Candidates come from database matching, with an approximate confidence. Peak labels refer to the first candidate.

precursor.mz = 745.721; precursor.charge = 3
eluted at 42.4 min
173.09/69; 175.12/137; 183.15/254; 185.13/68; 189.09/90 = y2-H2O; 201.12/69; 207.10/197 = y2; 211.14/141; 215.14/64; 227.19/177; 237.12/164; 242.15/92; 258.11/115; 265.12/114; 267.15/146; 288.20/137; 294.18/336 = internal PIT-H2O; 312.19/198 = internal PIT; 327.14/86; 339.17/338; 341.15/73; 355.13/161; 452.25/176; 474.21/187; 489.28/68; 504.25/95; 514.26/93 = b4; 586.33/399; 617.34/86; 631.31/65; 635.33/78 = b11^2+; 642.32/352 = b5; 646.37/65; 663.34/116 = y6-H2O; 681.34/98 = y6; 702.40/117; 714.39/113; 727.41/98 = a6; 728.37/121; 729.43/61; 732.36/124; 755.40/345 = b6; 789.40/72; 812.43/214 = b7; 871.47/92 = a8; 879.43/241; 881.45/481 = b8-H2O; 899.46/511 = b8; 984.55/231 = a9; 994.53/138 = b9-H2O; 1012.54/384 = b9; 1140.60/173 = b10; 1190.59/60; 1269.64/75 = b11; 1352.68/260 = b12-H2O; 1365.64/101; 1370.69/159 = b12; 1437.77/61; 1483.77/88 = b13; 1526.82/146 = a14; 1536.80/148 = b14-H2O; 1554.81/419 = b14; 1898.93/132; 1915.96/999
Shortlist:
  RVEEQLGSLQETLAPITYTS - 99%
Mods: none; Elemental formula: C97H159N25O35; Calculated mass: 2234.1430 Da; Matched intensity: 49%; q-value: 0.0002; Residues the ladder does not order: R1-E4, P15-Y18, T19-S20

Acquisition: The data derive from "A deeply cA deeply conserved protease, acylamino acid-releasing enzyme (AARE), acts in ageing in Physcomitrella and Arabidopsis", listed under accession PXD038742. Sample conditions: organism: Physcomitrella patens. Protease used: trypsin. For these measurements the instrument was Q Exactive.